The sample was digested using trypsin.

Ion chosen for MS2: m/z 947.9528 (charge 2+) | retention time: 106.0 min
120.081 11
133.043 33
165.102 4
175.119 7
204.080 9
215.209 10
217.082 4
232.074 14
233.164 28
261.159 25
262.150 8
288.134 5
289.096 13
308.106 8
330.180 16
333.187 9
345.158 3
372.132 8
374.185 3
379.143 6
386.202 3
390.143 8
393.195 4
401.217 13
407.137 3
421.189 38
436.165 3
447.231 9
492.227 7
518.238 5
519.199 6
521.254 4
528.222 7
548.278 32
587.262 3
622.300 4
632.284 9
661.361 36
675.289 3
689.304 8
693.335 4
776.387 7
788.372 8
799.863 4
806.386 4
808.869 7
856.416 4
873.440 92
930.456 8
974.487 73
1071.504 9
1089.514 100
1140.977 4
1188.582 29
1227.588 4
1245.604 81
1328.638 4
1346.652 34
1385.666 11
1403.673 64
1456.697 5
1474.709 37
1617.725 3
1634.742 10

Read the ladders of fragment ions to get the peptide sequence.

With a charge of 2+, the precursor at m/z 947.9528 amounts to 1893.891 Da as a neutral molecule.

y ions in order from the C-terminus, measured from water plus a proton (19.018):
y1 175.119: +156.101 = R
y2 262.150: +87.031 = S
y3 333.187: +71.037 = A
y4 447.231: +114.044 = N
y5 548.278: +101.047 = T
y6 661.361: +113.083 = L/I
y7 776.387: +115.026 = D
y8 873.440: +97.053 = P
y9 974.487: +101.047 = T
y10 1089.514: +115.027 = maybe D
y 1346.652: +257.138 = possibly E + K, or R + T
y 1403.673: +57.021 = G
y 1474.709: +71.036 = A
y 1634.742: +160.033 = C(+57.02)
MH+ minus the last y ion: 260.16 = possibly F + L/I

b ladder as read from the N-terminus, with a proton (1.007) as the base:
b2 261.159: +260.152 = possibly F + L/I
b3 421.189: +160.030 = C(+57.02)
b4 492.227: +71.038 = A
b 806.386: +314.159 = possibly K + W

That gives [260.152]C[Carbamidomethyl]AG[257.138][115.027]TPDLTNASR; these steps do not settle the rest. Read L as L or I.

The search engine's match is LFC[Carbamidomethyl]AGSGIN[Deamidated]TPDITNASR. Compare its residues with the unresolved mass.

Gap 260.152 -> LF (260.152)
Gap 257.138 -> SGI (257.138)
Gap 115.027 -> N[Deamidated] (115.027)
The whole peptide comes to 1893.889 Da, against 1893.891 measured.

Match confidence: confident, 99%
Peak annotations: 120.081 F immonium; 133.043 C(cam) immonium; 175.119 y(1); 204.080 internal-C[Carbamidomethyl]A-28; 217.082 internal-N[Deamidated]T; 232.074 internal-C[Carbamidomethyl]A; 233.164 a(2); 261.159 b(2); 262.150 y(2); 289.096 internal-C[Carbamidomethyl]AG; 308.106 internal-FC[Carbamidomethyl]; 333.187 y(3); 379.143 internal-FC[Carbamidomethyl]A; 393.195 a(3); 421.189 b(3); 436.165 internal-FC[Carbamidomethyl]AG; 447.231 y(4); 492.227 b(4); 548.278 y(5); 661.361 y(6); 675.289 b(7)-18; 693.335 y(14)-18^2; 776.387 y(7); 788.372 b(8)-18; 806.386 b(8); 808.869 y(16)-18^2; 856.416 y(8)-17; 873.440 y(8); 974.487 y(9); 1071.504 y(10)-18; 1089.514 y(10); 1328.638 y(13)-18; 1346.652 y(13); 1385.666 y(14)-18; 1403.673 y(14); 1456.697 y(15)-18; 1474.709 y(15); 1617.725 y(16)-17; 1634.742 y(16)